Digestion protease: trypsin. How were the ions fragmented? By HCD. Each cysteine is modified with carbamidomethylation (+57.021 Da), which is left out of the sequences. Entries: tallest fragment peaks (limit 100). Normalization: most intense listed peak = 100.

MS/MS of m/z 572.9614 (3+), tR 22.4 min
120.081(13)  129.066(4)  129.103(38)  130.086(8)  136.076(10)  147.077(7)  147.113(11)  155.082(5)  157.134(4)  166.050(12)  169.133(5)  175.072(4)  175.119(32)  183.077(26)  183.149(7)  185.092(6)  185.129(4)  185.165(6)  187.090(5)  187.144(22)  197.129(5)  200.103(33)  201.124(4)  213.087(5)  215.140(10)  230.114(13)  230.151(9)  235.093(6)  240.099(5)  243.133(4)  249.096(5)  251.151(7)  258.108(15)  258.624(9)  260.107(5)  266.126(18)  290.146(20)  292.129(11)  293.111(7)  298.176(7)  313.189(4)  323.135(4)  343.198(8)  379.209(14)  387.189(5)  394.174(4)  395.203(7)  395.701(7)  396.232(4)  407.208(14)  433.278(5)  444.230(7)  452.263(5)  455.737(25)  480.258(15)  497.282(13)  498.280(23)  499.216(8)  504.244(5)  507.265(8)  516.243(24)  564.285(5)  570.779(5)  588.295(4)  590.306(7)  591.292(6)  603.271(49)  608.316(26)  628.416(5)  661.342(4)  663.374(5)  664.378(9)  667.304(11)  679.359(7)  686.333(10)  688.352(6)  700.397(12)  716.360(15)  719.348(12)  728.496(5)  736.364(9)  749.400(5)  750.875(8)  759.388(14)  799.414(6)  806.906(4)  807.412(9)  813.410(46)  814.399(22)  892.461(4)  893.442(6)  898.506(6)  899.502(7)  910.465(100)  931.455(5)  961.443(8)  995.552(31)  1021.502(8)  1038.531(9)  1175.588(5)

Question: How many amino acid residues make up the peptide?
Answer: It has 15 residues.

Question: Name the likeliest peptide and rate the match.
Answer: AQTQLHQPPISPEDR
Match probability: 0.99

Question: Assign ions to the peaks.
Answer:
- 175.119: y1
- 290.146: y2
- 516.243: y4
- 258.624: y4++
- 603.271: y5
- 716.360: y6
- 813.410: y7
- 407.208: y7++
- 910.465: y8
- 455.737: y8++
- 1038.531: y9
- 1175.588: y10
- 588.295: y10++
- 759.388: y13++
- 200.103: b2
- 679.359: b6
- 807.412: b7
- 499.216: y4-NH3
- 892.461: y8-H2O
- 893.442: y8-NH3
- 1021.502: y9-NH3
- 750.875: y13-NH3++
- 183.077: b2-NH3
- 661.342: b6-H2O
- 395.203: b7-H2O++
- 395.701: b7-NH3++
- 185.092: internal SP
- 201.124: internal IS
- 230.114: internal QT
- 251.151: internal LH
- 266.126: internal HQ
- 298.176: internal PIS
- 343.198: internal TQL
- 379.209: internal QLH
- 480.258: internal TQLH
- 507.265: internal QLHQ

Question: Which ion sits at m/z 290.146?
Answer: m/z 290.146: y2, the last 2 residues (DR), charge 1+.

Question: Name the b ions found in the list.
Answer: b2, b6 and b7.

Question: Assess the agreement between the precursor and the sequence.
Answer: Error +1.9 ppm vs. calculated m/z 572.9603.

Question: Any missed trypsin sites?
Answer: No, none.